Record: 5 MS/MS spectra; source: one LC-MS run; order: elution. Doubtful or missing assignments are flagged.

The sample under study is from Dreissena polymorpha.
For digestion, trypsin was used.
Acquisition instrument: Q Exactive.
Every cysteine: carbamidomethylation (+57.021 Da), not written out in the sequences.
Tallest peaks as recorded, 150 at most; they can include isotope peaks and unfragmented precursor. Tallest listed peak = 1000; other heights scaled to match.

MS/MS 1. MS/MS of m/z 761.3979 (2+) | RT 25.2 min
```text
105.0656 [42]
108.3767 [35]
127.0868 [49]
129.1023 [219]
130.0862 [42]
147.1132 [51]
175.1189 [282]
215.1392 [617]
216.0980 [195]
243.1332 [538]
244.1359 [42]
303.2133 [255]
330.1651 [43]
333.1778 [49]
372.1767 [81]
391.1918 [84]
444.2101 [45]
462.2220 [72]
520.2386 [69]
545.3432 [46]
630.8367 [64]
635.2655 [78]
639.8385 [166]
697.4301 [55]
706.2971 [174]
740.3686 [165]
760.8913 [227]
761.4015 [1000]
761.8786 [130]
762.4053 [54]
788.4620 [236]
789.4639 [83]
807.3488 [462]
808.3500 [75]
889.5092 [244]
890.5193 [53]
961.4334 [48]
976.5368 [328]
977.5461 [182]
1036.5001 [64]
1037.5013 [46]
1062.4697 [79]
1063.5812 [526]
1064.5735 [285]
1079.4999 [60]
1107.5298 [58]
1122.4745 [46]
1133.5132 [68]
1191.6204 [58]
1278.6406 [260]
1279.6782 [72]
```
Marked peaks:
| m/z | ion |
|---|---|
| 215.1392 | a2 |
| 243.1332 | b2 |
| 1063.5812 | y10 |
| 976.5368 | y9 |
| 175.1189 | y1 |
| 1278.6406 | y12 |
| 303.2133 | y2 |
| 889.5092 | y8 |
| 788.4620 | y7 |
| 216.0980 | internal SQ |
| 977.5461 | y9 isotope |
| 639.8385 | y12 2+ |
| 789.4639 | y7 isotope |
| 630.8367 | y12-H2O 2+ |
| 1191.6204 | y11 |
| 890.5193 | y8 isotope |
| 545.3432 | y4 |
| 330.1651 | b3 |
| 244.1359 | b2 isotope |
Rank 1: LESQSSTGSVLEKR selected as M+1
Conf.: secure
Calculated mass: 1519.7842 Da | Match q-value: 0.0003

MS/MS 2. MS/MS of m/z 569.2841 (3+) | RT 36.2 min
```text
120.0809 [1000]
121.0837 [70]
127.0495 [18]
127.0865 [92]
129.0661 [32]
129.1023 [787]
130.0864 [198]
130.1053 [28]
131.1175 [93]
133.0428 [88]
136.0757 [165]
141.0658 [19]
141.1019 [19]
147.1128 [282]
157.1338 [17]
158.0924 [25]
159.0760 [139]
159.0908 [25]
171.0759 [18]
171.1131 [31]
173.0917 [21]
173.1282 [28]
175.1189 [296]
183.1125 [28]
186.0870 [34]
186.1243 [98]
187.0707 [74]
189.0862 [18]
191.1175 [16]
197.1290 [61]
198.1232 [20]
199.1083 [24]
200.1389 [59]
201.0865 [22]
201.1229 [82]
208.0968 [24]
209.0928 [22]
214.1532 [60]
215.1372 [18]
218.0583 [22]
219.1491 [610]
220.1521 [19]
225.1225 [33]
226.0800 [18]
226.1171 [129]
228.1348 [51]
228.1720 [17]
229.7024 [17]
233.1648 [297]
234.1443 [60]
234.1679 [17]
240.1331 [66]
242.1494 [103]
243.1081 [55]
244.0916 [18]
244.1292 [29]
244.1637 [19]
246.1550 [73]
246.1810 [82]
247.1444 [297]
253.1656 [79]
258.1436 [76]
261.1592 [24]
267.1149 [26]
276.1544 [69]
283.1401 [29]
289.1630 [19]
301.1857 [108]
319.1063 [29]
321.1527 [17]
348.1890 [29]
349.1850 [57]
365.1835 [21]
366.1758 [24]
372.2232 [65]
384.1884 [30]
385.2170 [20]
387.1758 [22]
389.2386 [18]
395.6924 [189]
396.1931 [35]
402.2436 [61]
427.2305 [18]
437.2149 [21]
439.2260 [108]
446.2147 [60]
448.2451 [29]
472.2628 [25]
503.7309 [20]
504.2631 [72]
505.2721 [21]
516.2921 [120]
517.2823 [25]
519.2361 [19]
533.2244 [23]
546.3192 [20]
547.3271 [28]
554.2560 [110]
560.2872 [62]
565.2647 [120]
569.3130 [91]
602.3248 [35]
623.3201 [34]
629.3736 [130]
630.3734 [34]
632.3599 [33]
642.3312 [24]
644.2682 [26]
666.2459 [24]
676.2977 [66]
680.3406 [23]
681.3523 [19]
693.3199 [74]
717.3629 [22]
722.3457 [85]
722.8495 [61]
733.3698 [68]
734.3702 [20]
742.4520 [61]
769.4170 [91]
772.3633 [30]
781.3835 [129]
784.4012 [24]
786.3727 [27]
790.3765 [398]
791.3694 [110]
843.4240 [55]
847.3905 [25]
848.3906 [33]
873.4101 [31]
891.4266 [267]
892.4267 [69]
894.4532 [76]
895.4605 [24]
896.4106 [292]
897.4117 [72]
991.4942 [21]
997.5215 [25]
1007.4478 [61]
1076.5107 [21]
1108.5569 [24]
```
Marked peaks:
| m/z | ion |
|---|---|
| 120.0809 | immonium F |
| 129.1023 | y1-H2O |
| 233.1648 | a2 |
| 147.1128 | y1 |
| 130.0864 | y1-NH3 |
| 769.4170 | y6 |
| 133.0428 | immonium C(cam) |
| 722.3457 | y12 2+ |
| 258.1436 | y2-H2O |
| 504.2631 | y4 |
| 121.0837 | immonium F isotope |
| 276.1544 | y2 |
| 722.8495 | y12 2+ isotope |
| 632.3599 | y5 |
| 319.1063 | internal CGT |
| 130.1053 | y1-H2O isotope |
| 997.5215 | y8 |
| 366.1758 | internal DIH |
| 642.3312 | y11 2+ |
| 261.1592 | b2 |
| 1108.5569 | y9-NH3 |
| 385.2170 | y6 2+ |
| 389.2386 | y3 |
| 234.1679 | a2 isotope |
Rank 1: FICGTQDIHKDLEK selected as M+2
Conf.: probable
Calculated mass: 1702.8349 Da | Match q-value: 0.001

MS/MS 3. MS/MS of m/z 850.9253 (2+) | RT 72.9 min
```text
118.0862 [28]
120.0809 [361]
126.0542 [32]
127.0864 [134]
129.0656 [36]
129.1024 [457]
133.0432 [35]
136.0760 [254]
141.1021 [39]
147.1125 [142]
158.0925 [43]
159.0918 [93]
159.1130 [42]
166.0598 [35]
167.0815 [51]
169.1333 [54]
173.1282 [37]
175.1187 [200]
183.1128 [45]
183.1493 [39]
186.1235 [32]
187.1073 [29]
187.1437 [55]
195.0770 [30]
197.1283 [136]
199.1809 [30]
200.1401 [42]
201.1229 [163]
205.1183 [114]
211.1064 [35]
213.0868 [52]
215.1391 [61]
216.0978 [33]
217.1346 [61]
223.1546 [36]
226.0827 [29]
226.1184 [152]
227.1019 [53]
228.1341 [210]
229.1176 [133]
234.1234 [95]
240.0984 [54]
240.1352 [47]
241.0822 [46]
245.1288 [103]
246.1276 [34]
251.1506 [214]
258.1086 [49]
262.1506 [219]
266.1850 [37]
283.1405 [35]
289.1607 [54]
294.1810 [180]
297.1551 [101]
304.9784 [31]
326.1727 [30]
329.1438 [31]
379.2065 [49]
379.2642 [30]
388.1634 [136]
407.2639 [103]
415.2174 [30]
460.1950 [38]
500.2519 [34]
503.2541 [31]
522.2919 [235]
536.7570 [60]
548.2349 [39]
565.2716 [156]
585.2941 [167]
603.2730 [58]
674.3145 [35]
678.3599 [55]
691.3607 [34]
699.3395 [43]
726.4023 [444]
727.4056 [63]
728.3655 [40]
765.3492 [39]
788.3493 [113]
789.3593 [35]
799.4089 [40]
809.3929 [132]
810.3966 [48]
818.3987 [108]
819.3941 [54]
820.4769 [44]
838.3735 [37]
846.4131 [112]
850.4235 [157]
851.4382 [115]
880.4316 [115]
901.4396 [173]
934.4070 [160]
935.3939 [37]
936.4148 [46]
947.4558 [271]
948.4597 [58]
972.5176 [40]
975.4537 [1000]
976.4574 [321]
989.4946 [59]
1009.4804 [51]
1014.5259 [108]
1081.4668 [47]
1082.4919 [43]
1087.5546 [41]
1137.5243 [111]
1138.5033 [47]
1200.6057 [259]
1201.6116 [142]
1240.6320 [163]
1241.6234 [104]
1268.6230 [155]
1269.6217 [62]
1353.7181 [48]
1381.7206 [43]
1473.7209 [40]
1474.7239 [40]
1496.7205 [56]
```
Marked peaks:
| m/z | ion |
|---|---|
| 1200.6057 | y10 |
| 262.1506 | y2 |
| 228.1341 | b2 |
| 175.1187 | y1 |
| 901.4396 | y8 |
| 1201.6116 | y10 isotope |
| 388.1634 | b3 |
| 788.3493 | y7 |
| 1014.5259 | y9 |
| 245.1288 | y2-NH3 |
| 159.0918 | immonium W |
| 603.2730 | y5 |
| 158.0925 | y1-NH3 |
| 200.1401 | a2 |
| 728.3655 | y12-H2O 2+ |
| 1473.7209 | y12 |
| 1474.7239 | y12 isotope |
| 211.1064 | b2-NH3 |
| 674.3145 | y6 |
| 133.0432 | immonium C(cam) |
| 789.3593 | y7 isotope |
Rank 1: VQCIWLINAPEDSR
Conf.: secure
Calculated mass: 1699.8352 Da | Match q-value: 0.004
Probable second peptide in the scan: IERADNFEPPVLDSV [z=2] - y1 118.0862, y2 205.1183, b6 699.3395, y7 726.4023, b7 846.4131, b8 975.4537, b11 1268.6230

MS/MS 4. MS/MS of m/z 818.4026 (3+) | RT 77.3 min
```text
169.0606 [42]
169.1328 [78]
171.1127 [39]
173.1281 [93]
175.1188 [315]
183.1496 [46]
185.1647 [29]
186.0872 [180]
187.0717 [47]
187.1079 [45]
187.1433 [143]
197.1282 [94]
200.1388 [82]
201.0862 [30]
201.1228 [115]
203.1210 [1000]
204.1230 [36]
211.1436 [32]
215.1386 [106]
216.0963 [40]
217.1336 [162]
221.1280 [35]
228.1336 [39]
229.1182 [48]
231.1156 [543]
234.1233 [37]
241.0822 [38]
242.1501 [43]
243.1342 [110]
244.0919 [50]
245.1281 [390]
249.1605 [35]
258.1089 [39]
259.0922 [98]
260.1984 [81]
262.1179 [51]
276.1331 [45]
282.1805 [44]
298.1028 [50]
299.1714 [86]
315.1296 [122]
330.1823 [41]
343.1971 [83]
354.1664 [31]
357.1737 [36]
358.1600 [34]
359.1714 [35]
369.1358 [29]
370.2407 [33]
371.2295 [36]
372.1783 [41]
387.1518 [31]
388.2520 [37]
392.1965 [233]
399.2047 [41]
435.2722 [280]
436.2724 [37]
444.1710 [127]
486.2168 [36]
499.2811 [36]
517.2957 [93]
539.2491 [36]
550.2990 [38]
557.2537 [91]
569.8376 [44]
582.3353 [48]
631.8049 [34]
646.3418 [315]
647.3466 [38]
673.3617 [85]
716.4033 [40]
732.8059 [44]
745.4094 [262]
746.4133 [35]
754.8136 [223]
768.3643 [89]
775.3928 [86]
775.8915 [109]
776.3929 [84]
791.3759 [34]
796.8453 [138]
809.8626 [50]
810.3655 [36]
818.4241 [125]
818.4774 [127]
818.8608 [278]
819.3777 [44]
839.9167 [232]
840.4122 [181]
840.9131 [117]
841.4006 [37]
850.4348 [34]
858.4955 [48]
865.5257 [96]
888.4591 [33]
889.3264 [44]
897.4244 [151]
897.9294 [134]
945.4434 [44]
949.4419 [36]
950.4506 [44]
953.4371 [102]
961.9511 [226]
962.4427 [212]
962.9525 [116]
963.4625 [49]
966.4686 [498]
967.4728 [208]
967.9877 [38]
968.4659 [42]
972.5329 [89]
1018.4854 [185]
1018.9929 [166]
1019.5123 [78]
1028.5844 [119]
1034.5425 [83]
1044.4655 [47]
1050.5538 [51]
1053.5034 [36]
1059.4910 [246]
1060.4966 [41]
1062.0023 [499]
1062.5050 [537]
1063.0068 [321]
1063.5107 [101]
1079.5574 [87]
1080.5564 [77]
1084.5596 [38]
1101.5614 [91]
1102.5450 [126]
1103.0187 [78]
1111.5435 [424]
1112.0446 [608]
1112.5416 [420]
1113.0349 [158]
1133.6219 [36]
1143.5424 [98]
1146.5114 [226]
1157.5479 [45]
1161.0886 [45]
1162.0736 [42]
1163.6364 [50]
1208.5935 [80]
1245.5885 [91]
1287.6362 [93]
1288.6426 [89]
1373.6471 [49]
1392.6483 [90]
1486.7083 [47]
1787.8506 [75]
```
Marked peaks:
| m/z | ion |
|---|---|
| 203.1210 | a2 |
| 1112.0446 | y19 2+ isotope |
| 231.1156 | b2 |
| 1062.5050 | y18 2+ isotope |
| 1062.0023 | y18 2+ |
| 966.4686 | y8 |
| 1111.5435 | y19 2+ |
| 1112.5416 | y19 2+ 2nd isotope |
| 1063.0068 | y18 2+ 2nd isotope |
| 175.1188 | y1 |
| 435.2722 | y3 |
| 839.9167 | y14 2+ |
| 961.9511 | y16 2+ |
| 967.4728 | y8 isotope |
| 1018.4854 | y17 2+ |
| 840.4122 | y14 2+ isotope |
| 186.0872 | internal AN |
| 1018.9929 | y17 2+ isotope |
| 1113.0349 | y19 2+ 3rd isotope |
| 897.4244 | y15 2+ |
| 897.9294 | y15 2+ isotope |
| 1102.5450 | y19-H2O 2+ |
| 315.1296 | internal EAN |
| 840.9131 | y14 2+ 2nd isotope |
| 201.1228 | internal SL |
| 243.1342 | internal LE |
| 775.8915 | y13 2+ isotope |
| 215.1386 | internal LE-CO |
| 953.4371 | y16-NH3 2+ |
| 1063.5107 | y18 2+ 3rd isotope |
| 173.1281 | internal SL-CO |
| 768.3643 | y6 |
| 1079.5574 | y9 |
| 775.3928 | y13 2+ |
| 776.3929 | y13 2+ 2nd isotope |
| 1208.5935 | y10 |
| 1103.0187 | y19-NH3 2+ |
| 1080.5564 | y9 isotope |
| 1373.6471 | b12 |
| 229.1182 | internal DL |
| 1486.7083 | b13 |
| 183.1496 | internal LP-CO |
| 1161.0886 | y20 2+ |
| 187.1079 | internal VS |
| 950.4506 | y8-NH3 isotope |
| 399.2047 | b4-H2O |
| 330.1823 | b3 |
| 550.2990 | y4 |
| 436.2724 | y3 isotope |
| 1053.5034 | y18-NH3 2+ |
| 204.1230 | a2 isotope |
| 949.4419 | y8-NH3 |
| 358.1600 | internal LED |
| 211.1436 | internal LP |
| 201.0862 | internal EA |
Rank 1: MVVSLEDEANRELPTSMDLFR selected as M+1
Conf.: secure
Calculated mass: 2451.1774 Da | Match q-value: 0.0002

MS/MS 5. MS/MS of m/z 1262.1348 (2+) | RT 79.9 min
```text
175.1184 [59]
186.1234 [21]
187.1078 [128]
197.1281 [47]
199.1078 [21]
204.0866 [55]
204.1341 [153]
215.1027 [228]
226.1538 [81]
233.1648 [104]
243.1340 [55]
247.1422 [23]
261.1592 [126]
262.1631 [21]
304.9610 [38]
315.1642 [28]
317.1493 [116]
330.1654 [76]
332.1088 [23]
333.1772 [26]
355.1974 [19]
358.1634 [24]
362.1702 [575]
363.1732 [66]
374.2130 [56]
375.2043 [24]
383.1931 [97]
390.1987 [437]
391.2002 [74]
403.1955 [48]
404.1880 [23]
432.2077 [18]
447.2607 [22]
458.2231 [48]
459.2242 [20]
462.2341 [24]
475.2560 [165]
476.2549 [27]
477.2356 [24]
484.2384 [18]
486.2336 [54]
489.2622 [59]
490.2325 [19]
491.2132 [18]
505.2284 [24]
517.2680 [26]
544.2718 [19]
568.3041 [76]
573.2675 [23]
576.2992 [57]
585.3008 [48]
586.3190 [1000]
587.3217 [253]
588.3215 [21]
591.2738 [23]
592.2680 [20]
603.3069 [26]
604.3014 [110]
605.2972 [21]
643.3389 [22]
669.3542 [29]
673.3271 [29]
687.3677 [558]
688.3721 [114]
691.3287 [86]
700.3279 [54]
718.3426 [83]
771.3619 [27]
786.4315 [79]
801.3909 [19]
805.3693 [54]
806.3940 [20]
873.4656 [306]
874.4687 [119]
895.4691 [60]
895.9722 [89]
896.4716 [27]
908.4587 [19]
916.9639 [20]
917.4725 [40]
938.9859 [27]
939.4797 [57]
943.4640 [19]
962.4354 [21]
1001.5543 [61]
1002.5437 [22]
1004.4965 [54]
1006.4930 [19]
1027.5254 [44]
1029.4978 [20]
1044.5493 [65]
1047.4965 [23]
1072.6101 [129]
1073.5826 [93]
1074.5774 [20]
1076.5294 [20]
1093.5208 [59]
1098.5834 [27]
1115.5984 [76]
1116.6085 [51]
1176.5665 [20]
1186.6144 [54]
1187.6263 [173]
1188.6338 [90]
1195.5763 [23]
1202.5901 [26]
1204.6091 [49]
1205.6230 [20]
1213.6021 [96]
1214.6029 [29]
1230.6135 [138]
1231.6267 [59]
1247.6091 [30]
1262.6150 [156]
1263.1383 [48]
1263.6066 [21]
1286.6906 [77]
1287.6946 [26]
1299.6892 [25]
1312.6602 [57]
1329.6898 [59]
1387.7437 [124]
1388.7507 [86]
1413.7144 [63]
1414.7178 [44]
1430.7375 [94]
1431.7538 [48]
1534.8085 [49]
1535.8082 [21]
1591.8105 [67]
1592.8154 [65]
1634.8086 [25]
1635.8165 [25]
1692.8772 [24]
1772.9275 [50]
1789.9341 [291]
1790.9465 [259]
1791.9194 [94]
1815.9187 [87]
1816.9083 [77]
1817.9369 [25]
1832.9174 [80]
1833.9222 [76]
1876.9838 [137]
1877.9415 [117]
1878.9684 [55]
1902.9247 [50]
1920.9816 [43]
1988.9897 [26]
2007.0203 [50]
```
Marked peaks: none
Rank 1: unknown